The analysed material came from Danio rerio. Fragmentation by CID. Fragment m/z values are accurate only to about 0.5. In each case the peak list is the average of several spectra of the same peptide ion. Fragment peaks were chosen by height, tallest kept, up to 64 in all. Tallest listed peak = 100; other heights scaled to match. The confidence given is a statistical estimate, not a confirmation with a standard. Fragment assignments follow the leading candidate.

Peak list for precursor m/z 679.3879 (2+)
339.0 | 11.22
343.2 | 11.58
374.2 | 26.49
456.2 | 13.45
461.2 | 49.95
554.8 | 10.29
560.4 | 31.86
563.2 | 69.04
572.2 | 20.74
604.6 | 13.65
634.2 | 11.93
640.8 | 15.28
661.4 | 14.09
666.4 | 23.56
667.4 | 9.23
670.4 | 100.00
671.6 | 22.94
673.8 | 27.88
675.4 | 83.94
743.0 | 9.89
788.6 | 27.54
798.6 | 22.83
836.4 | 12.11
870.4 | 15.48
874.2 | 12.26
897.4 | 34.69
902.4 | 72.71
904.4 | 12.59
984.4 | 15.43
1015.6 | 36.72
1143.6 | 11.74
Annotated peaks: {"374.2": "y3 +NIK", "461.2": "y4 +S", "560.4": "y5 +V", "675.4": "y6 +D", "788.6": "y7 +I", "902.4": "y8 +N", "1015.6": "y9 +L", "1143.6": "y10 +Q", "572.2": "y10^2+", "343.2": "b3 +LTQ", "456.2": "b4 +L", "798.6": "b7 +NID", "897.4": "b8 +V", "984.4": "b9 +S", "666.4": "b6-17", "670.4": "precursor-18^2+", "667.4": "b6-17 isotope"}
First choice: LTQLNIDVSNIK - very high
PTMs: none
Theoretical neutral mass: 1356.7613 Da
Order taken from the database: L1-T2, N10-K12